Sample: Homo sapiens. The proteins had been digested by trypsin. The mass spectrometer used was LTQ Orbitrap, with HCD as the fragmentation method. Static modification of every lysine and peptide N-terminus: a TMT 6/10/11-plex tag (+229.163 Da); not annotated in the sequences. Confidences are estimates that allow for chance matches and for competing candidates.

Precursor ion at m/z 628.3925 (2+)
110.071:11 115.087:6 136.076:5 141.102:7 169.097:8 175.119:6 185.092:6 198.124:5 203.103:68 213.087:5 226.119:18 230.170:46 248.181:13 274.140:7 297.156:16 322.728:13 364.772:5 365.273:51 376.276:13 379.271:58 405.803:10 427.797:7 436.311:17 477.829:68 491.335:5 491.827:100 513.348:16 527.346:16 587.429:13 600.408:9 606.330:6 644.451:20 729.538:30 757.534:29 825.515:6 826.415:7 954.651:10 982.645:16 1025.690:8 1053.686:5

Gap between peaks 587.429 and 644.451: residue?
Measured gap 57.022 versus residue mass 57.021: a match to glycine (G).

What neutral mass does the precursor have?
1254.770 Da = 2 × (m/z − 1.00728).

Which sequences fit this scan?
  KGLPQAPS 99%

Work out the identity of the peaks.
491.827 -> b5^2; 203.103 -> y2; 230.170 -> whole tag; 729.538 -> a3; 757.534 -> b3; 644.451 -> b2; 226.119 -> int PQ; 527.346 -> b6^2; 297.156 -> int PQA; 982.645 -> b5; 587.429 -> b1; 954.651 -> a5; 1025.690 -> a6; 169.097 -> int AP; 274.140 -> y3; 427.797 -> b4^2; 141.102 -> int AP-CO; 185.092 -> y2-H2O; 1053.686 -> b6; 198.124 -> int PQ-CO

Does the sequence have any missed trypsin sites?
The enzyme failed to cut after K1, giving a count of 1.

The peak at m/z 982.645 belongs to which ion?
The peak at m/z 982.645 comes from b5, that is, the first 5 residues (KGLPQ), charge 1+.